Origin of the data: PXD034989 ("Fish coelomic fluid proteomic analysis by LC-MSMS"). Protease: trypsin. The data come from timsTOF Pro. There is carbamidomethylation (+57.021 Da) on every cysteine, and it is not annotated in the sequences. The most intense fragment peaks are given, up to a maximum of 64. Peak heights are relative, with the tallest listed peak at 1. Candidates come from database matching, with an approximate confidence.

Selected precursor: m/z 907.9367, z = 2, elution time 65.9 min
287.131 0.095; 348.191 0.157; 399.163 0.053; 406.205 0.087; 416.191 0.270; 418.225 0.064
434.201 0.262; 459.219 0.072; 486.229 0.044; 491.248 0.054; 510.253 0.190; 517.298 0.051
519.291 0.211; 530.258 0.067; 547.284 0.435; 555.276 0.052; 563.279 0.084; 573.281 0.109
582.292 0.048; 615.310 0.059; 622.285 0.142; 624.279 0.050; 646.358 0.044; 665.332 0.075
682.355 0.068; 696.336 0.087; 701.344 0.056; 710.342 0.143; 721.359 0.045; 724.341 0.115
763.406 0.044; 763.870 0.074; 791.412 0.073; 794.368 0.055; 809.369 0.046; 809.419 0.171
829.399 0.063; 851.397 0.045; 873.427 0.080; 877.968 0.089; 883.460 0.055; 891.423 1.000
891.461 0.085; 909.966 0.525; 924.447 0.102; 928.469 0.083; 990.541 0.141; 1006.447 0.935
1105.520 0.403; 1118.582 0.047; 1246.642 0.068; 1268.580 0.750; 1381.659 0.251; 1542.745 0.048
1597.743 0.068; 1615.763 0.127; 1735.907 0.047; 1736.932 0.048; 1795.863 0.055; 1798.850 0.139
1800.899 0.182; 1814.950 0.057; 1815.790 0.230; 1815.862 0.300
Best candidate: AQSFIYVDPATMEQSK
Probability correct: 0.99
Alternative assignments: -
Mods: none; Formula: C80H123N19O27S; Monoisotopic mass: 1813.8557 Da; Error: +1.8 ppm; Share of listed intensity explained: 61%; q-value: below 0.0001; Precursor neutral mass: 1813.859 Da; Order not fixed by the main ion series: A1-Q2, A10-T11, E13-K16
Matched peaks:
m/z 287.13: b3
m/z 348.19: int(SFI)
m/z 406.21: a4
m/z 416.19: b4-H2O
m/z 434.20: b4
m/z 491.25: y4
m/z 519.29: a5
m/z 530.26: b5-NH3
m/z 547.28: b5
m/z 622.29: y5
m/z 682.36: a6
m/z 710.34: b6
m/z 791.41: b7-H2O
m/z 794.37: y7
m/z 809.42: b7
m/z 873.43: y8-H2O
m/z 891.42: y8
m/z 924.45: b8
m/z 1006.45: y9
m/z 1105.52: y10
m/z 1268.58: y11
m/z 1381.66: y12
m/z 1597.74: y14-H2O
m/z 1615.76: y14